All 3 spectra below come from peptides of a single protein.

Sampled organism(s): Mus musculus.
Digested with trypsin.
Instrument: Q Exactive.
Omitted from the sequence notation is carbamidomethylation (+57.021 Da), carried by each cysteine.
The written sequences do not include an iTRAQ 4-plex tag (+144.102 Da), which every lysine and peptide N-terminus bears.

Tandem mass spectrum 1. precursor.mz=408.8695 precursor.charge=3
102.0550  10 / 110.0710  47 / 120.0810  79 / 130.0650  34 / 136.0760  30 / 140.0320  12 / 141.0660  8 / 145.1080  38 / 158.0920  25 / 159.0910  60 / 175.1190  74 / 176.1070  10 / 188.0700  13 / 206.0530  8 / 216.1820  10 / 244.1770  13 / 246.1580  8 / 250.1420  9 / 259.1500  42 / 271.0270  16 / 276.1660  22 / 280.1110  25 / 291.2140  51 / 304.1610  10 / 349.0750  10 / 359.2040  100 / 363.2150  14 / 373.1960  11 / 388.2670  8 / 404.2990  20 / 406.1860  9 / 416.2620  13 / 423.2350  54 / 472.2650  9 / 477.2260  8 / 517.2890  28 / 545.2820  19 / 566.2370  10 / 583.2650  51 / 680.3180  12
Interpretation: VDWPCFTR - almost certain, 99%
Labelled peaks: y1 at 175.1190; y2 at 276.1660; y3 at 423.2350; y4 at 583.2650; y5 at 680.3180; b1 at 244.1770; b2 at 359.2040; b3 at 545.2820; y1-NH3 at 158.0920; y4-NH3 at 566.2370; a1 at 216.1820; a3 at 517.2890; imm F at 120.0810; imm W at 159.0910; intact tag at 145.1080

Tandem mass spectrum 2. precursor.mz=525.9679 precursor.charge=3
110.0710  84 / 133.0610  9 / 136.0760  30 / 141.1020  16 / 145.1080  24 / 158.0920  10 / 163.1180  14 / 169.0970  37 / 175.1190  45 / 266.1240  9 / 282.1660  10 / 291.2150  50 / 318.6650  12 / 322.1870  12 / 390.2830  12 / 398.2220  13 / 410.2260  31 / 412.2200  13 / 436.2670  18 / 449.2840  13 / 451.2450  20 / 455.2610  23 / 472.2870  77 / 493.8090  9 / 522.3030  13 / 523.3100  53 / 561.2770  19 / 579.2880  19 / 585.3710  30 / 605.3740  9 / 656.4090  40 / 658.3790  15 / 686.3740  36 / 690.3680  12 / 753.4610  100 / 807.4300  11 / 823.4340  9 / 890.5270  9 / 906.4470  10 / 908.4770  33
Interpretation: HQLYHPALPSLR - almost certain, 99%
Labelled peaks: y1 at 175.1190; y4 at 472.2870; y5 at 585.3710; y6 at 656.4090; y7 at 753.4610; y8 at 890.5270; b1 at 282.1660; b2 at 410.2260; b3 at 523.3100; b4 at 686.3740; b5 at 823.4340; b5++ at 412.2200; y1-NH3 at 158.0920; y4-NH3 at 455.2610; a4 at 658.3790; int PA-CO at 141.1020; int PA at 169.0970; imm H at 110.0710; imm Y at 136.0760; intact tag at 145.1080

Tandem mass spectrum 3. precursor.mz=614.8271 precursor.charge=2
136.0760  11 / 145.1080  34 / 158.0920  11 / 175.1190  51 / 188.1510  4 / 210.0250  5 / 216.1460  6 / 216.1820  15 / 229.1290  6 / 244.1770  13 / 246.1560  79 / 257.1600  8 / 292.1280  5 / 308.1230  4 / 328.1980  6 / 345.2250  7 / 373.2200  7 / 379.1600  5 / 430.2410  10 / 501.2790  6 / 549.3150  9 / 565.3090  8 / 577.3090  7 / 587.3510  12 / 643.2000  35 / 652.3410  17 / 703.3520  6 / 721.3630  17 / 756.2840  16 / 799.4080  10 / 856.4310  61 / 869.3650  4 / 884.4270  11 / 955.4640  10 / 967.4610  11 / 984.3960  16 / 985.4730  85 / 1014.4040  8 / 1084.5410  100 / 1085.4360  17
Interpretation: VEGFSGYAVR - almost certain, 99%
Labelled peaks: y1 at 175.1190; y3 at 345.2250; y5 at 565.3090; y6 at 652.3410; y7 at 799.4080; y8 at 856.4310; y9 at 985.4730; b1 at 244.1770; b2 at 373.2200; b3 at 430.2410; b4 at 577.3090; b6 at 721.3630; b7 at 884.4270; b8 at 955.4640; y1-NH3 at 158.0920; y2-NH3 at 257.1600; y3-NH3 at 328.1980; y9-H2O at 967.4610; b6-H2O at 703.3520; a1 at 216.1820; a4 at 549.3150; int GFS at 292.1280; int SGY at 308.1230; int SGYA at 379.1600; imm Y at 136.0760; intact tag at 145.1080

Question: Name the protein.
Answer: Sperm microtubule inner protein 8 (Spmip8, Q6IMH0).

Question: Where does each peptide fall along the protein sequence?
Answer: HQLYHPALPSLR (39-50), VDWPCFTR (123-130), VEGFSGYAVR (154-163).

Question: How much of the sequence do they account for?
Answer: Coverage 14% (30/216 residues).